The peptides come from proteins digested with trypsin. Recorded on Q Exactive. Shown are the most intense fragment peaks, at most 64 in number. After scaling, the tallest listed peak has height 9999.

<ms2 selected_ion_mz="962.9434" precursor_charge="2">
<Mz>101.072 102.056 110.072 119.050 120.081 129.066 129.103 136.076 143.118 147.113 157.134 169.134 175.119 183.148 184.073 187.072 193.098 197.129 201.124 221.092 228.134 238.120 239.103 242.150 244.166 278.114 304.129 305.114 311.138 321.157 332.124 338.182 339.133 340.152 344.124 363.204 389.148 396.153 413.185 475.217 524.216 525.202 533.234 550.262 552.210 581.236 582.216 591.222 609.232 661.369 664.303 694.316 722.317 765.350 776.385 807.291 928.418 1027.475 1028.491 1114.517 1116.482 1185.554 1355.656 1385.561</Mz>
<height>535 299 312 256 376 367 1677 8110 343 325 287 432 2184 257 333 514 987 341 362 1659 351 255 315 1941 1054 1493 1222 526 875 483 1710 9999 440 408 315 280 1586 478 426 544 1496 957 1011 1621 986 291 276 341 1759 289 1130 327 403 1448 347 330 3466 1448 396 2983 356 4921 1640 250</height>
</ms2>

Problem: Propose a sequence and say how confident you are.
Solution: EGYGYGIASVYTNPDYR [99%]

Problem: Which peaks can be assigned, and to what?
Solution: 175.119 y_1 | 338.182 y_2 | 550.262 y_4 | 664.303 y_5 | 765.350 y_6 | 928.418 y_7 | 1027.475 y_8 | 1114.517 y_9 | 1185.554 y_10 | 1355.656 y_12 | 187.072 b_2 | 321.157 y_2-NH3 | 533.234 y_4-NH3 | 332.124 b_3-H2O | 389.148 b_4-H2O | 552.210 b_5-H2O | 609.232 b_6-H2O | 722.317 b_7-H2O | 102.056 a_1 | 193.098 internal GY-CO | 221.092 internal GY | 242.150 internal GIA | 278.114 internal GYG | 136.076 imm. Y

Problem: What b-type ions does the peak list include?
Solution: b2.

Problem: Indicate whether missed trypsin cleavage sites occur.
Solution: Missed sites: 0.

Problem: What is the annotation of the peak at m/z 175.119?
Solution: The peak at m/z 175.119 is the ion y_1, which here means the last residue (R), charge 1+.

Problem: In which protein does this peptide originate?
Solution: LYC1 C-terminal domain-containing protein (NCU00633, Q7SI19), residues 95 to 111.